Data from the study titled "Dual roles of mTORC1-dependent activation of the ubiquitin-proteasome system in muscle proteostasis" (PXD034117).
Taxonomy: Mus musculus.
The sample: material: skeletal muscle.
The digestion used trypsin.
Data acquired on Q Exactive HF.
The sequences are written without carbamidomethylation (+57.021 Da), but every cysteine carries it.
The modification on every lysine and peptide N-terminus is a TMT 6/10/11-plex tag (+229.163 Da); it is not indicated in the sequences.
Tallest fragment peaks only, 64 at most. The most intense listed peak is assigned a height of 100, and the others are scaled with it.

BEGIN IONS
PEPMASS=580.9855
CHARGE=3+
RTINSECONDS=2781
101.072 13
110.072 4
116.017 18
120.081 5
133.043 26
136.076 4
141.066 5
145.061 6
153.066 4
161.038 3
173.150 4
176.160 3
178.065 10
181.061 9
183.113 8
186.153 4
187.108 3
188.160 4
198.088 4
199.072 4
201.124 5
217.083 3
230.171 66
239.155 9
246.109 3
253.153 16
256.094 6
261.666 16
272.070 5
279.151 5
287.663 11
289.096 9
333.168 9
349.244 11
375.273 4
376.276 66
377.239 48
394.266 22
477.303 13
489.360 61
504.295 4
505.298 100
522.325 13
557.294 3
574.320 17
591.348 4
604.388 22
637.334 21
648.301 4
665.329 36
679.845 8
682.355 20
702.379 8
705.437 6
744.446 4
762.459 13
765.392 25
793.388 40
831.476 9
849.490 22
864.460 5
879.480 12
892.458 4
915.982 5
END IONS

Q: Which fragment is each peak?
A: 376.276 = y1+ +K | 489.360 = y2+ +L | 604.388 = y3+ +D | 705.437 = y4+ +T | 762.459 = y5+ +G | 849.490 = y6+ +S | 377.239 = b1+ +F | 505.298 = b2+ +Q | 665.329 = b3+ +C | 793.388 = b4+ +Q | 892.458 = b5+ +V | 744.446 = y5-H2O+ | 831.476 = y6-H2O+ | 648.301 = b3-NH3+ | 349.244 = a1+ | 477.303 = a2+ | 637.334 = a3+ | 765.392 = a4+ | 864.460 = a5+ | 145.061 = int(SG) | 187.108 = int(VS) | 199.072 = int(TD-H2O) | 217.083 = int(TD) | 246.109 = int(SGT) | 289.096 = int(QC) | 101.072 = immonium Q | 120.081 = immonium F | 133.043 = immonium C(cam) | 230.171 = whole tag

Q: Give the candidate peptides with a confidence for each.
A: FQCQVSGTDLK 0.99

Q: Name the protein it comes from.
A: Titin (Ttn, A2ASS6), residues 3370 to 3380.